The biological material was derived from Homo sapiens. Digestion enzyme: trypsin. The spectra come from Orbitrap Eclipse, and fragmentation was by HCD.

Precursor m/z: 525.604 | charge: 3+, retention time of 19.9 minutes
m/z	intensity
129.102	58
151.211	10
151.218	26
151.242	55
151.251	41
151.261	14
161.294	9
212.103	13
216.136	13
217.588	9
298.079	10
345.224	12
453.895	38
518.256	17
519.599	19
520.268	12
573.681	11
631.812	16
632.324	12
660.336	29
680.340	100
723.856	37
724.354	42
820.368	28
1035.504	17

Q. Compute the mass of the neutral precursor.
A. 1573.790 Da, i.e. (m/z − 1.00728) × 3.

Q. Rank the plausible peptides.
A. KSPNLSKC[+57.0215]GEELGR - 0.99

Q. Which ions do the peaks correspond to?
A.
PN internal	212.10
b2	216.14
y3	345.22
y12+++	453.90
y9++	518.26
p-H2O+++	519.60
y11++	631.81
y6	660.34
y12++	680.34
y13++	723.86
y13++ iso1	724.35
y7	820.37
y9	1035.50